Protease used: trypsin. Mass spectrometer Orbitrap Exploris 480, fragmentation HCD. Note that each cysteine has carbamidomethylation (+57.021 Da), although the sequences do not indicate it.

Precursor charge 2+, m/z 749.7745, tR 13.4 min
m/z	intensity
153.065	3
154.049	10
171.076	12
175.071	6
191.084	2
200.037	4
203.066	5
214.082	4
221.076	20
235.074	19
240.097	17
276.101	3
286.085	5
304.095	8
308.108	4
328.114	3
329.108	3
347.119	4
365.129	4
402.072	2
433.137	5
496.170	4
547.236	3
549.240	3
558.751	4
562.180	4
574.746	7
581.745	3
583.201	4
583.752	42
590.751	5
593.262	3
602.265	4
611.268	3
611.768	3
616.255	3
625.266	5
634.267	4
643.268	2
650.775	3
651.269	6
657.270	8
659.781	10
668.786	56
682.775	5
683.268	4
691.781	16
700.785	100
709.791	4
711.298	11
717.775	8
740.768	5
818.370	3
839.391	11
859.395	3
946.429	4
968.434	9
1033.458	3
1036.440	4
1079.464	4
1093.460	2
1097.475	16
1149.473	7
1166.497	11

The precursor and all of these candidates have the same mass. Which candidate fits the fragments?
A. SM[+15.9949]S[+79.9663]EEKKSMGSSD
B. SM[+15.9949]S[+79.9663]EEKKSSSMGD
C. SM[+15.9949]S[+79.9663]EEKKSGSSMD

(A)
Series b and y, matched ions: 12 for A, 10 for B and 10 for C.

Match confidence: 0.99
Peak annotations: 221.076 [y2]; 308.108 [y3]; 365.129 [y4]; 496.170 [y5]; 583.201 [y6]; 711.298 [y7]; 839.391 [y8]; 968.434 [y9]; 1097.475 [y10]; 549.240 [y10(2+)]; 235.074 [b2]; 402.072 [b3]; 203.066 [y2-H2O]; 347.119 [y4-H2O]; 1079.464 [y10-H2O]; 1166.497 [y11-H3PO4]; 583.752 [y11-H3PO4(2+)]; 657.270 [y12-H3PO4(2+)]; 171.076 [b2-CH4SO]; 304.095 [b3-H3PO4]; 433.137 [b4-H3PO4]; 562.180 [b5-H3PO4]; 818.370 [b7-H3PO4]; 1036.440 [b9-H3PO4]; 1093.460 [b10-H3PO4]; 547.236 [b10-H3PO4(2+)]; 590.751 [b11-H3PO4(2+)]; 634.267 [b12-H3PO4(2+)]; 700.785 [parent-H3PO4(2+)]; 717.775 [parent-CH4SO(2+)]; 740.768 [parent-H2O(2+)]; 175.071 [int(SS)]; 276.101 [int(SMG)]